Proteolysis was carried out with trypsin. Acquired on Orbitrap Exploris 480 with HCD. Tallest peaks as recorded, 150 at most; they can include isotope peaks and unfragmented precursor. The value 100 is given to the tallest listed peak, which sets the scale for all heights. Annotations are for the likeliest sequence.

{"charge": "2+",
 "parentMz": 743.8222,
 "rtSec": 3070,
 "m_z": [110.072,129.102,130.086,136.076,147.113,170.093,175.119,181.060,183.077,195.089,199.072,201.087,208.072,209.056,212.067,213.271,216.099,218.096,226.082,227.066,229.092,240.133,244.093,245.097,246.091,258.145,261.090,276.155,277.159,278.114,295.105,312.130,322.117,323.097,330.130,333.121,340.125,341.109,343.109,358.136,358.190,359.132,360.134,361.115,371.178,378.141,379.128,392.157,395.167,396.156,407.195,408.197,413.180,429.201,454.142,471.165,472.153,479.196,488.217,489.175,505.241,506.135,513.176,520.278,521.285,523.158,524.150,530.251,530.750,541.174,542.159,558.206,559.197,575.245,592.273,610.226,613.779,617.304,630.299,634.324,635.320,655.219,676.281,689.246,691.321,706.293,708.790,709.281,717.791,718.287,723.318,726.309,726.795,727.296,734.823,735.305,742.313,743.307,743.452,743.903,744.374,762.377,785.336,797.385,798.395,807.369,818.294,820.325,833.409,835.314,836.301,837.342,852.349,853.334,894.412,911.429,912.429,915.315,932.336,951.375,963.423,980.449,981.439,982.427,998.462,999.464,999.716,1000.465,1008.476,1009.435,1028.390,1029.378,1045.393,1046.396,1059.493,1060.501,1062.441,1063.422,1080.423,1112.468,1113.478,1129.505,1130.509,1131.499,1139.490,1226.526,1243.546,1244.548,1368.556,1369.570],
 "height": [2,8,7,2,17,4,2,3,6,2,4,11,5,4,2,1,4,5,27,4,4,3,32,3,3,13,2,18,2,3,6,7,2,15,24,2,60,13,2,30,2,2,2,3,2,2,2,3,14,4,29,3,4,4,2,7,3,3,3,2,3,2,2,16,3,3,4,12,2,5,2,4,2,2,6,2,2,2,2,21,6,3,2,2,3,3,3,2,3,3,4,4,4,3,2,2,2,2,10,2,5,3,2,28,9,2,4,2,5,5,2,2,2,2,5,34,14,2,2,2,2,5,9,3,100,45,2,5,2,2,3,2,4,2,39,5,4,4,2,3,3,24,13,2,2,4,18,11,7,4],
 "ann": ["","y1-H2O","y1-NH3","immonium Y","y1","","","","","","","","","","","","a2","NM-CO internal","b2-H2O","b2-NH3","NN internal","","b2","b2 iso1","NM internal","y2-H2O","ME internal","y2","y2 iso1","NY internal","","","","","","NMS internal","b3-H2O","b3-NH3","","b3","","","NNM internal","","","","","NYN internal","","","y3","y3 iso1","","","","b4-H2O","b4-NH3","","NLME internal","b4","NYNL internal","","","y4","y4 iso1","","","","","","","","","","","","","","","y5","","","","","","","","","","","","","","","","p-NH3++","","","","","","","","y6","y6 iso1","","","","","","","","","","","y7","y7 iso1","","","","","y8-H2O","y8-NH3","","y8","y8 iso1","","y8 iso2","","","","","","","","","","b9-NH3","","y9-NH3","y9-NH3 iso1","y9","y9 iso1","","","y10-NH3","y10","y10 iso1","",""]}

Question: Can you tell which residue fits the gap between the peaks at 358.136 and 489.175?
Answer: Gap 131.039: methionine (M), residue mass 131.040.

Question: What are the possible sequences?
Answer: {"ENNMSNYNLMEK": "secure, 99%"}

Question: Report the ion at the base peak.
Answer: You are looking at y8 at m/z 998.462, which corresponds to the last 8 residues (SNYNLMEK), charge 1+.